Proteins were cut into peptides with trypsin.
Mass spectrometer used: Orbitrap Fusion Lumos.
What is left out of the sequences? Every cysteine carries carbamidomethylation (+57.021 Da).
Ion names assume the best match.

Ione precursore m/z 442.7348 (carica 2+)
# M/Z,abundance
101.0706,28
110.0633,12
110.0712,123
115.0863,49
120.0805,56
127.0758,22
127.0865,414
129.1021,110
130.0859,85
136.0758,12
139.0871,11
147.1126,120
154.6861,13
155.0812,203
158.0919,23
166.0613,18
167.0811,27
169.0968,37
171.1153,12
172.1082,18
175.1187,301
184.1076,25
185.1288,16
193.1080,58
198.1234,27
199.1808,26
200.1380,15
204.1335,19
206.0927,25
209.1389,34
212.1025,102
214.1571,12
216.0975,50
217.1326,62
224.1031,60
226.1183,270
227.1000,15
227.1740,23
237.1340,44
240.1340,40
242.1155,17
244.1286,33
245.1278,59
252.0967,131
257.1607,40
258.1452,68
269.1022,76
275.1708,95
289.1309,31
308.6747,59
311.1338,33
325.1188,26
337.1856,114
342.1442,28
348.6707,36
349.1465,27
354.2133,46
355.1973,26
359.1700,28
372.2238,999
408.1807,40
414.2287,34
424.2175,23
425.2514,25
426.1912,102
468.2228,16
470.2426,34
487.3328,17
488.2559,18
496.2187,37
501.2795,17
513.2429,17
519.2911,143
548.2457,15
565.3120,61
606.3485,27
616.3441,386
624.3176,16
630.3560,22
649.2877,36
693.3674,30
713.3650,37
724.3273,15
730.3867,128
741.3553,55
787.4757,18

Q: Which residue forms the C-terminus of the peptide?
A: K (lysine).

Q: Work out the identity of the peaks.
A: 147.1126: y1, 275.1708: y2, 372.2238: y3, 519.2911: y4, 616.3441: y5, 308.6747: y5(2+), 730.3867: y6, 155.0812: b2, 513.2429: b5, 129.1021: y1-18, 130.0859: y1-17, 257.1607: y2-18, 258.1452: y2-17, 354.2133: y3-18, 355.1973: y3-17, 501.2795: y4-18, 713.3650: y6-17, 252.0967: b3-17, 349.1465: b4-17, 496.2187: b5-17, 127.0865: a2, 184.1076: int PN-28, 198.1234: int PQ-28, 212.1025: int PN, 217.1326: int PF-28, 226.1183: int PQ, 245.1278: int PF, 359.1700: int NPF, 101.0706: imm(Q), 120.0805: imm(F)

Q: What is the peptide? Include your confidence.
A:
  GPNPFPQK - almost certain

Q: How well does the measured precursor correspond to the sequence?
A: Taking 442.7349 as the calculated m/z, the error equals -0.2 ppm.

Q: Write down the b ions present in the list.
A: b2 and b5.